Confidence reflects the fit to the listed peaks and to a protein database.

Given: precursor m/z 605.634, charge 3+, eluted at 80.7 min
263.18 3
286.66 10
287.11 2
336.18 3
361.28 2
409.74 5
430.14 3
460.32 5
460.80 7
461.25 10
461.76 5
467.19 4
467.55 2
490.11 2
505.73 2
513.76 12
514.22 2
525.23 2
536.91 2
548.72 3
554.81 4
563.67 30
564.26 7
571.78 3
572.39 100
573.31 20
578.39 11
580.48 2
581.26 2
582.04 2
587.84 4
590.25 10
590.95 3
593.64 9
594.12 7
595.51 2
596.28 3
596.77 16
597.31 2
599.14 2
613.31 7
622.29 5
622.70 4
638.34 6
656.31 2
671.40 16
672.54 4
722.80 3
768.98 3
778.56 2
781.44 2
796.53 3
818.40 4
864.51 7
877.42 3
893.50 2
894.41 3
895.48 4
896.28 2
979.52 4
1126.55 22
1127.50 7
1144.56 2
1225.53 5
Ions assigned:
572.39,y5
563.67,b9-H2O++
1126.55,b9-H2O
573.31,y5 isotope
671.40,y6
286.66,y5++
1127.50,b9-H2O isotope
638.34,b5-H2O
409.74,y7++
622.29,b10++
818.40,y7
467.19,y8++
672.54,y6 isotope
656.31,b5
778.56,b13++
525.23,b4-H2O
580.48,y10++
361.28,y3
1144.56,b9
Call: EYLHLPEDM[Oxidation]VPNTLK
Reliability: very strong, 99%
Could also be: none in contention
Chemical formula: C81H127N19O26S
Calculated monoisotopic mass: 1813.8920 Da
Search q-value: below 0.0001
Source protein: Plectin/eS10 N-terminal domain-containing protein (AB1Y20_018847, A0AB34JRI6)
Position in protein: 79-93
Organism: Prymnesium parvum
Observed mass: 1813.880 Da
Stretches of unproven order: E1-L5, P6-E7, P11-N12, L14-K15

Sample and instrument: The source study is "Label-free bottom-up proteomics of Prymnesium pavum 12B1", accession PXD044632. The sample comes from Prymnesium parvum. The sample: strain: 12B1; material: lyophilized cell pellet; extract: tryptic peptides (urea/SDS lysate). The peptides result from digestion with trypsin. Mass spectrometer Orbitrap Fusion, fragmentation CID. MS2 resolution: low (0.5 m/z tolerance).